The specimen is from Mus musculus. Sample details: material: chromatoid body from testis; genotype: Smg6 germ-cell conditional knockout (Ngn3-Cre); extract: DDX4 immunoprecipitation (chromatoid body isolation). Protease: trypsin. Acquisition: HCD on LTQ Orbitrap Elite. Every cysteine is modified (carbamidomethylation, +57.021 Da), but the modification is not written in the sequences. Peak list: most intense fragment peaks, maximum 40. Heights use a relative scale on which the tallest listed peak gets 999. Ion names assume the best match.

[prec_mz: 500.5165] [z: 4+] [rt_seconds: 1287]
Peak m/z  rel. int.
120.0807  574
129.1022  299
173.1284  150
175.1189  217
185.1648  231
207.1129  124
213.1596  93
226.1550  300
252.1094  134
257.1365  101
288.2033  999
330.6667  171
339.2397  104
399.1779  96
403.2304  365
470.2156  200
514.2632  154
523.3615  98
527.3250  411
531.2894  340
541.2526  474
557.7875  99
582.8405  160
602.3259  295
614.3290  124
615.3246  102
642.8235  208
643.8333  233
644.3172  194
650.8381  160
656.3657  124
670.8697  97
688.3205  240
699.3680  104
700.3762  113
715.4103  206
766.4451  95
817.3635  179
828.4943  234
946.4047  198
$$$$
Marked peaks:
F immonium	120.0807
y1	175.1189
PK internal	226.1550
b3	252.1094
y2	288.2033
PKL internal	339.2397
b4	399.1779
y3	403.2304
b5	470.2156
y4-NH3	514.2632
PKLLA internal	523.3615
y9²⁺	527.3250
y4	531.2894
b6	541.2526
y10-H2O²⁺	582.8405
y5	602.3259
b12²⁺	642.8235
y11²⁺	656.3657
b7	688.3205
b13²⁺	699.3680
y6	715.4103
b8	817.3635
y7	828.4943
b9	946.4047
Top candidate: GGHFAAFEEPKLLAQDIR [almost certain]
Error: +2.3 ppm
Share of listed intensity explained: 73%
Bonds covered: 14 of 17
From protein: Epoxide hydrolase 1 (Ephx1, Q9D379)
Taxon: Mus musculus